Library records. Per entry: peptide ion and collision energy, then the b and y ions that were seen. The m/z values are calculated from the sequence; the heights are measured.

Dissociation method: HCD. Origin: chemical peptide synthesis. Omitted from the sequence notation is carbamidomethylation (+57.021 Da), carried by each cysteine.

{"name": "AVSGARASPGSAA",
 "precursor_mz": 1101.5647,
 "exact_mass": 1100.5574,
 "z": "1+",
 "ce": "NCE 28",
 "peaks": {"305.146": [0.16, "y4"], "402.198": [0.84, "y5"], "489.230": [0.37, "y6"], "542.305": [0.64, "b6"], "613.342": [0.24, "b7"], "700.374": [0.46, "b8"], "844.427": [0.28, "y10"], "1012.517": [0.51, "b12"], "1030.528": [1.00, "y12"]}}

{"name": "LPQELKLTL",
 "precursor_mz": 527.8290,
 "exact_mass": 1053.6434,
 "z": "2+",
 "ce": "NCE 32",
 "peaks": {"132.102": [0.06, "y1"], "211.144": [0.07, "b2"], "233.150": [0.19, "y2"], "339.203": [0.02, "b3"], "355.216": [0.03, "b6^2"], "411.758": [0.01, "b7^2"], "422.761": [0.02, "y7^2"], "462.282": [0.13, "b8^2"], "468.245": [0.12, "b4"], "471.287": [1.00, "y8^2"], "474.329": [0.07, "y4"], "581.329": [0.04, "b5"], "587.413": [0.07, "y5"], "709.424": [0.13, "b6"], "716.455": [0.12, "y6"], "822.508": [0.04, "b7"], "844.514": [0.11, "y7"], "923.556": [0.02, "b8"], "941.567": [0.07, "y8"]}}

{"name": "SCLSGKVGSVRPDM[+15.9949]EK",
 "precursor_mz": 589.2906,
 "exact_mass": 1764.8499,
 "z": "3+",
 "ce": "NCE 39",
 "peaks": {"147.113": [0.29, "y1"], "212.099": [0.03, "y3^2"], "248.070": [1.00, "b2"], "276.155": [0.07, "y2"], "361.154": [0.10, "b3"], "423.191": [0.10, "y3"], "448.186": [0.02, "b4"], "489.240": [0.03, "y8^2"], "517.750": [0.06, "y9^2"], "567.285": [0.13, "y10^2"], "631.332": [0.07, "y11^2"], "635.271": [0.08, "y5"], "659.843": [0.13, "y12^2"], "672.340": [0.07, "b13^2"], "703.359": [0.27, "y13^2"], "759.901": [0.07, "y14^2"], "791.372": [0.05, "y6"], "890.440": [0.03, "y7"], "977.472": [0.07, "y8"], "1034.494": [0.37, "y9"], "1133.562": [0.20, "y10"]}}

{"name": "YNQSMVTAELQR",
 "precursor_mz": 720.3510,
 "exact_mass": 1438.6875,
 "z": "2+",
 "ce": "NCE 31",
 "peaks": {"175.119": [0.15, "y1"], "278.114": [0.30, "b2"], "303.178": [0.08, "y2"], "406.172": [0.11, "b3"], "416.262": [0.15, "y3"], "493.204": [0.07, "b4"], "545.304": [0.13, "y4"], "616.341": [0.30, "y5"], "624.245": [0.03, "b5"], "638.819": [0.02, "y11^2"], "717.389": [0.93, "y6"], "723.313": [0.01, "b6"], "816.457": [1.00, "y7"], "947.498": [0.57, "y8"], "1034.530": [0.75, "y9"], "1162.589": [0.28, "y10"], "1276.631": [0.02, "y11"]}}

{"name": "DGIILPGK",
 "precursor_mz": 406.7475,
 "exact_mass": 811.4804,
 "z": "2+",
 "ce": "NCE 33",
 "peaks": {"147.113": [0.22, "y1"], "173.056": [0.05, "b2"], "204.134": [0.11, "y2"], "286.140": [0.11, "b3"], "301.187": [1.00, "y3"], "320.723": [0.01, "y6^2"], "399.224": [0.03, "b4"], "414.271": [0.24, "y4"], "512.308": [0.01, "b5"], "527.355": [0.14, "y5"], "640.439": [0.02, "y6"], "697.461": [0.02, "y7"]}}

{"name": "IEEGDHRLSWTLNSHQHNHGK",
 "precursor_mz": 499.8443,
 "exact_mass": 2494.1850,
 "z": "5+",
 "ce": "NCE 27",
 "peaks": {"147.113": [0.51, "y1"], "204.134": [0.30, "y2"], "243.134": [0.57, "b2"], "429.210": [0.24, "y7^2"], "442.214": [0.12, "b11^3"], "455.236": [0.19, "y4"], "472.726": [0.48, "y8^2"], "519.254": [0.26, "b9^2"], "529.747": [1.00, "y9^2"], "586.289": [0.75, "y10^2"], "635.306": [0.41, "b16^3"], "636.813": [0.52, "y11^2"], "651.330": [0.40, "y16^3"], "662.818": [0.54, "b11^2"]}}

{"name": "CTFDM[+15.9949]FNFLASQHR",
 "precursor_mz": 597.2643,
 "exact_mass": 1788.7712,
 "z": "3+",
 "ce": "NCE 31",
 "peaks": {"175.119": [0.22, "y1"], "262.086": [0.10, "b2"], "264.138": [0.02, "y4^2"], "299.656": [0.06, "y5^2"], "312.178": [0.07, "y2"], "356.198": [0.06, "y6^2"], "429.733": [0.02, "y7^2"], "440.236": [0.06, "y3"], "524.181": [0.02, "b4"], "527.268": [0.35, "y4"], "598.306": [1.00, "y5"], "633.806": [0.03, "y10^2"], "671.216": [0.12, "b5"], "691.320": [0.08, "y11^2"], "711.390": [0.39, "y6"], "764.854": [0.12, "y12^2"], "818.285": [0.06, "b6"], "858.458": [0.18, "y7"], "932.328": [0.07, "b7"], "972.501": [0.10, "y8"], "1119.569": [0.02, "y9"]}}

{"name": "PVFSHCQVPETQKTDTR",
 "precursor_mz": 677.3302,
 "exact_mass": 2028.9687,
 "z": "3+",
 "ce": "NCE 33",
 "peaks": {"175.119": [0.16, "y1"], "197.128": [0.22, "b2"], "276.167": [1.00, "y2"], "310.672": [0.04, "y5^2"], "364.663": [0.05, "b6^2"], "425.225": [0.06, "y7^2"], "428.692": [0.25, "b7^2"], "478.226": [0.06, "b8^2"], "492.241": [0.14, "y4"], "538.273": [0.21, "y9^2"], "568.288": [0.06, "b5"], "620.336": [0.19, "y5"], "728.318": [0.11, "b6"], "748.395": [0.11, "y6"], "800.381": [0.20, "y13^2"], "843.897": [0.06, "y14^2"], "849.442": [0.21, "y7"], "856.377": [0.24, "b7"], "877.912": [0.07, "b15^2"], "917.431": [0.11, "y15^2"], "955.445": [0.24, "b8"], "978.485": [0.12, "y8"], "1075.538": [0.84, "y9"], "1174.606": [0.07, "y10"], "1462.695": [0.04, "y12"]}}

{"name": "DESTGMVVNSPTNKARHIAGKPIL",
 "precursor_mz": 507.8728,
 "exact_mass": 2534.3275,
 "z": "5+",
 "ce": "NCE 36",
 "peaks": {"132.102": [1.00, "y1"], "245.077": [0.46, "b2"], "245.186": [0.11, "y2"], "332.109": [0.10, "b3"], "342.239": [0.61, "y3"], "424.771": [0.03, "y8^2"], "470.334": [0.03, "y4"], "490.178": [0.27, "b5"], "505.975": [0.55, "y14^3"], "527.355": [0.06, "y5"], "534.986": [0.35, "y15^3"], "573.000": [0.42, "y16^3"], "602.388": [0.04, "y11^2"], "606.023": [0.28, "y17^3"], "621.218": [0.19, "b6"], "639.046": [0.10, "y18^3"], "659.409": [0.08, "y12^2"], "709.933": [0.09, "y13^2"], "758.460": [0.35, "y14^2"], "801.976": [0.12, "y15^2"], "858.997": [0.11, "y16^2"]}}

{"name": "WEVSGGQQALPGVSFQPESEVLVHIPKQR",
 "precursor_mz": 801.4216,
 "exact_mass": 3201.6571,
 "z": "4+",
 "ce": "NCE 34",
 "peaks": {"175.119": [0.12, "y1"], "216.140": [0.01, "y3^2"], "264.666": [0.01, "y4^2"], "303.178": [0.04, "y2"], "316.129": [0.29, "b2"], "389.738": [0.05, "y6^2"], "415.198": [0.14, "b3"], "431.272": [0.02, "y3"], "439.272": [0.03, "y7^2"], "495.814": [0.03, "y8^2"], "502.230": [0.08, "b4"], "511.291": [0.08, "y13^3"], "528.325": [1.00, "y4"], "545.348": [0.03, "y9^2"], "559.251": [0.04, "b5"], "609.870": [0.01, "y10^2"], "641.409": [0.18, "y5"], "653.385": [0.05, "y11^2"], "716.392": [0.18, "y19^3"], "717.907": [0.02, "y12^2"], "744.331": [0.10, "b7"], "754.086": [0.01, "y20^3"], "766.433": [0.46, "y13^2"], "778.468": [0.31, "y6"], "830.462": [0.05, "y14^2"], "872.390": [0.10, "b8"], "877.537": [0.12, "y7"], "903.997": [0.05, "y15^2"], "943.427": [0.16, "b9"], "947.513": [0.13, "y16^2"], "990.621": [0.11, "y8"], "997.047": [0.03, "y17^2"], "1025.558": [0.05, "y18^2"], "1056.511": [0.06, "b10"], "1074.084": [0.48, "y19^2"], "1089.689": [0.04, "y9"], "1130.626": [0.02, "y20^2"], "1210.585": [0.01, "b12"], "1218.732": [0.02, "y10"], "1305.764": [0.04, "y11"], "1309.654": [0.01, "b13"], "1434.806": [0.02, "y12"], "1531.859": [0.20, "y13"], "1659.918": [0.02, "y14"]}}